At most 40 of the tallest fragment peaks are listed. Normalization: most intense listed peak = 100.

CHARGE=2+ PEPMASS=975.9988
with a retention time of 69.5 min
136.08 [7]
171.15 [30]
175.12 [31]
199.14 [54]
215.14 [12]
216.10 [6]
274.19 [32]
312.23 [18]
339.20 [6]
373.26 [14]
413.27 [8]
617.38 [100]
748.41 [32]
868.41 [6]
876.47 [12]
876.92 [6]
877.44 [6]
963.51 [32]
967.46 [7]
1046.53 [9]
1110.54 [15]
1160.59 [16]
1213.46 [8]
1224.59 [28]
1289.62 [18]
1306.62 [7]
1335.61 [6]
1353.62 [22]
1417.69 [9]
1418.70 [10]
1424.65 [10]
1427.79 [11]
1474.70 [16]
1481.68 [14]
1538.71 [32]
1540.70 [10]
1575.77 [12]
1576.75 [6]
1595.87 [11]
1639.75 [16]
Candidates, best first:
1) VVLTGGAENM[Oxidation]SQMPFVVR (0.90)
Modifications: oxidation on M10
Molecular formula: C84H139N23O26S2
Theoretical neutral mass: 1949.9703 Da
Mass error: +6.5 ppm
Explained intensity: 86%
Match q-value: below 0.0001
Protein's organism: Nasonia vitripennis
Measured neutral mass: 1949.983 Da
Order not fixed by the main ion series: P14-F15
Matched peaks: 171.15 [a2], 175.12 [y1], 199.14 [b2], 215.14 [internal LT], 216.10 [internal SQ], 274.19 [y2], 312.23 [b3], 373.26 [y3], 413.27 [b4], 617.38 [y5], 748.41 [y6], 868.41 [y16-NH3^2], 876.47 [y7], 876.92 [y16^2], 963.51 [y8], 1110.54 [y9], 1160.59 [y10-CH4SO], 1224.59 [y10], 1289.62 [y11-CH4SO], 1335.61 [y11-H2O], 1353.62 [y11], 1417.69 [y13-CH4SO], 1418.70 [y13-CH4SO 13C], 1424.65 [y12], 1474.70 [y14-CH4SO], 1481.68 [y13], 1538.71 [y14], 1639.75 [y15]

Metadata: This one is from Nasonia vitripennis. Proteolytic enzyme: trypsin. Instrument used: Q Exactive HF.